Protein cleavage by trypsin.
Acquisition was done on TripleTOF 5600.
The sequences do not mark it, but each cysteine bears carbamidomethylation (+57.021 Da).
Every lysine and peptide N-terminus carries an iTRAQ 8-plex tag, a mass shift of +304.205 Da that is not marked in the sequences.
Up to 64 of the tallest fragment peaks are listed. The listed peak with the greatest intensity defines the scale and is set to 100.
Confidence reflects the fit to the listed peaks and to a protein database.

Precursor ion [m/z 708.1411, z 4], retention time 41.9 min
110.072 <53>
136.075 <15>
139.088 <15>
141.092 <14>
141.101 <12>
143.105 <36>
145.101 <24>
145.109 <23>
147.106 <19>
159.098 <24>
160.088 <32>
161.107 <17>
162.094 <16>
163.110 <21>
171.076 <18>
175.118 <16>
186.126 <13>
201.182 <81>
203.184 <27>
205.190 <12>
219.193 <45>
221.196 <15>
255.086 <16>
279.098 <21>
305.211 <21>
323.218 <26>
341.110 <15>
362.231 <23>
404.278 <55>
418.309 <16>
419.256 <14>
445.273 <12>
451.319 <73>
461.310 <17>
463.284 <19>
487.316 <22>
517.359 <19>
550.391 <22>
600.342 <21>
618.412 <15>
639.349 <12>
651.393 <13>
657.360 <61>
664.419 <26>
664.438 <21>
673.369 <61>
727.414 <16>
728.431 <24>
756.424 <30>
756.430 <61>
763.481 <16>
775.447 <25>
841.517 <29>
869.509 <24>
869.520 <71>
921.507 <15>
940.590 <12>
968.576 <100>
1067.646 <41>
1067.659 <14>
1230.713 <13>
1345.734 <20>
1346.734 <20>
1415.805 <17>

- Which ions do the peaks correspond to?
  imm. H 110.07
imm. Y 136.08
cleaved tag 305.21
b1 362.23
b2-H2O 445.27
y1 451.32
b2 463.28
y2 550.39
b3 600.34
b4-H2O 639.35
b4 657.36
y3 664.44
b10++ 673.37
a5 728.43
b5 756.43
a6 841.52
b6 869.51
a7 940.59
b7 968.58
b8 1067.65
b9 1230.71
b10 1345.73
b10 isotope 1346.73

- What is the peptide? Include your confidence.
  {"GTHGVIVVYDVTSAESFVNVK": 0.99}

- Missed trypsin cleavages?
  Zero.